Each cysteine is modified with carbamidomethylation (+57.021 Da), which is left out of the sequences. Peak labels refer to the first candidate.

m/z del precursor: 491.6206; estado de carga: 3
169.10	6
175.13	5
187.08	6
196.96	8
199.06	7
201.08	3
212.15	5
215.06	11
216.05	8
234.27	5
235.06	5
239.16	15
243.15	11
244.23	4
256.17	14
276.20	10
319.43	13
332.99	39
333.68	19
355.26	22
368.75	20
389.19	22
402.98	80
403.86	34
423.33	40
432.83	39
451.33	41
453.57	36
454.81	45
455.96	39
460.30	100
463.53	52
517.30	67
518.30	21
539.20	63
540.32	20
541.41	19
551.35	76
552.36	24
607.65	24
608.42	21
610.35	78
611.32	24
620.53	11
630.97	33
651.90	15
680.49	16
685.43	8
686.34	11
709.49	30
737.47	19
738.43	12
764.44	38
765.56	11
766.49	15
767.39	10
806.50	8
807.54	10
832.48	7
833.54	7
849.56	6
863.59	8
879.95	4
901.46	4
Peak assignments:
234.27 → y2 +SK
539.20 → y5 +AFS
610.35 → y6 +A
709.49 → y7 +V
355.26 → y7²⁺
453.57 → y9²⁺ +PV
651.90 → y13²⁺
680.49 → y14²⁺ +G
332.99 → b7²⁺
764.44 → b8 +V
863.59 → b9 +V
620.53 → b13²⁺
540.32 → y5+i
611.32 → y6+i
765.56 → b8+i
Sequence: IGTKPAPVVAAFSSK [high, 99%]
Modified residues: none
Elemental formula: C68H113N17O19
Error: +0.1 ppm
Matched intensity: 28%
Measured neutral mass: 1471.840 Da

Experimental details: Derived from Populus tremula x Populus alba. The study asks whether poplar LYM2 paralogs and PcLYM2-2 splice variants are made as proteins and bind chitin. Leaf protein extracts of soil-grown grey poplar were enriched on chitin magnetic beads, and the pull-downs were separated by SDS-PAGE, digested in-gel and analysed by LC-MS/MS; there is no control group. Sample details: strain: INRA 717-1B4; material: leaf; extract: chitin bead affinity pull-down, SDS-PAGE gel slice in-gel tryptic digest. Cleavage enzyme: trypsin. The data come from LTQ Orbitrap Velos. Low-resolution MS/MS; allow 0.5 m/z on fragment masses.